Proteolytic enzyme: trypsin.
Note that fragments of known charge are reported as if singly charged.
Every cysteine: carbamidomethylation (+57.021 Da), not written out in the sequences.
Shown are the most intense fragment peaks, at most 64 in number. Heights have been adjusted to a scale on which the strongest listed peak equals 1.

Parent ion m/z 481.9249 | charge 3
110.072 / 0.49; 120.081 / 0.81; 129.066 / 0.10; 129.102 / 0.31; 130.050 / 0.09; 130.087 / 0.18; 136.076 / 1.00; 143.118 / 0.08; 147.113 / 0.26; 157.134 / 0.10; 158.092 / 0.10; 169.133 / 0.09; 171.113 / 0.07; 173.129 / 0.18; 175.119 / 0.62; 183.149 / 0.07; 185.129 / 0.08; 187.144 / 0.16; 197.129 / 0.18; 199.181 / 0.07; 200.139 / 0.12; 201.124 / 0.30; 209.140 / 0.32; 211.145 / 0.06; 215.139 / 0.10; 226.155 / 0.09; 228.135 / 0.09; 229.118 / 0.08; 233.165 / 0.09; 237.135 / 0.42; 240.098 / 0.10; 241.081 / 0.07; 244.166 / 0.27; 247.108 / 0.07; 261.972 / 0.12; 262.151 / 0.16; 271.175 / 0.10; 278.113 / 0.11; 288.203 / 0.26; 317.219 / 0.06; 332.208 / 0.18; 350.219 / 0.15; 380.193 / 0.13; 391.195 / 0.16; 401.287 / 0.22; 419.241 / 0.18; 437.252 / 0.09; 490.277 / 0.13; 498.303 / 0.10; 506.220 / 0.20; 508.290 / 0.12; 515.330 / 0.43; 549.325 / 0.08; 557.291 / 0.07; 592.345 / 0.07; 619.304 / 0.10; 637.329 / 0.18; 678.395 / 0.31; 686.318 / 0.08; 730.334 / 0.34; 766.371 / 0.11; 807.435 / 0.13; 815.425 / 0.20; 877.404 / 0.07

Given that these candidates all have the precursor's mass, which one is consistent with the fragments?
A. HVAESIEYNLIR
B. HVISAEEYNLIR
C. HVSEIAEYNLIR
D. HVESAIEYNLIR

B, HVISAEEYNLIR. Counting the matched b and y ions gives 9 for A, 12 for B, 9 for C and 9 for D.

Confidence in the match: 99%
Peak assignments:
175.12,y1
288.20,y2
401.29,y3
515.33,y4
678.40,y5
807.44,y6
237.14,b2
350.22,b3
437.25,b4
508.29,b5
637.33,b6
766.37,b7
158.09,y1-17
271.18,y2-17
498.30,y4-17
332.21,b3-18
419.24,b4-18
490.28,b5-18
209.14,a2
173.13,internal IS-28
200.14,internal NL-28
201.12,internal IS
228.14,internal NL
278.11,internal YN
391.20,internal YNL
110.07,immonium H
136.08,immonium Y